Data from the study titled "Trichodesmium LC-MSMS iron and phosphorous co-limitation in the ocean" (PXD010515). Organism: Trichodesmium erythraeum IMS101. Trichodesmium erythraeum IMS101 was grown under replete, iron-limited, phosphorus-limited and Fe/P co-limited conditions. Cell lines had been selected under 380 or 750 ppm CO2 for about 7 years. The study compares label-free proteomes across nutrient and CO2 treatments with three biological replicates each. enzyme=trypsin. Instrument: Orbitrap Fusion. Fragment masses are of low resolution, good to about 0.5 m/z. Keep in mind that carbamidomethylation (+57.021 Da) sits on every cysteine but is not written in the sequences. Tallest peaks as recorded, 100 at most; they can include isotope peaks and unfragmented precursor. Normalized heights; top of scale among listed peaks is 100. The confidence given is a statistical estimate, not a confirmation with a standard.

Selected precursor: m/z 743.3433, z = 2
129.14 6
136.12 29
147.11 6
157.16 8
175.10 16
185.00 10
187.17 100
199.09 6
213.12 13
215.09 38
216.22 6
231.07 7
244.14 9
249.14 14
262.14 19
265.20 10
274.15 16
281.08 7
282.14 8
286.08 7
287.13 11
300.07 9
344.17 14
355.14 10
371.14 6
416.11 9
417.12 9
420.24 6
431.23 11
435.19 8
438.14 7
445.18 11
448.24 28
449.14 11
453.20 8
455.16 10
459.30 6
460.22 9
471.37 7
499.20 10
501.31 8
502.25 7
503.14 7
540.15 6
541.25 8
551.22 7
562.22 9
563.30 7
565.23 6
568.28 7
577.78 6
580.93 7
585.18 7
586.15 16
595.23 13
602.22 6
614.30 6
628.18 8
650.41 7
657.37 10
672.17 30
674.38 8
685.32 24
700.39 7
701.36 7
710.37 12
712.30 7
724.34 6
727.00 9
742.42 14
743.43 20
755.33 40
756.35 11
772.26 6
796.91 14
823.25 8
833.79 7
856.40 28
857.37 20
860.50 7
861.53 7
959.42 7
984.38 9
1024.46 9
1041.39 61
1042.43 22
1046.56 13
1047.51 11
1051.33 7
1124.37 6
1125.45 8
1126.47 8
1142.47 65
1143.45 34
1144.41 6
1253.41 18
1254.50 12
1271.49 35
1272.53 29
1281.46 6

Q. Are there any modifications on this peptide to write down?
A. No modifications to list.

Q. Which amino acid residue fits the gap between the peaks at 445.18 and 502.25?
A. The gap comes to 57.07. The residue that fits is glycine (G), residue mass 57.02.

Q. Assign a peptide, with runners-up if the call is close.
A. TLETGQTCFWSR
Assignment confidence: 0.99

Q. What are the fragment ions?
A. y1+ at 175.10 | y2+ at 262.14 | y3+ at 448.24 | y4+ at 595.23 | y5+ at 755.33 | y6+ at 856.40 | y7+ at 984.38 | y8+ at 1041.39 | y9+ at 1142.47 | y10+ at 1271.49 | b2+ at 215.09 | b3+ at 344.17 | b4+ at 445.18 | b5+ at 502.25 | y1-H2O+ at 157.16 | y2-H2O+ at 244.14 | y3-NH3+ at 431.23 | y8-NH3+ at 1024.46 | y9-NH3+ at 1125.45 | a2+ at 187.17 | a4+ at 417.12 | y3+ isotope at 449.14 | y5+ isotope at 756.35 | y8+ isotope at 1042.43 | y9+ isotope at 1143.45 | y10+ isotope at 1272.53

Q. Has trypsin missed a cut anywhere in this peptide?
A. No.

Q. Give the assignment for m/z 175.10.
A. That peak, m/z 175.10, is y1+: the last residue (R), charge 1+.

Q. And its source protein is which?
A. Histidine biosynthesis bifunctional protein HisIE (hisI, Q111A0), residues 52 to 63.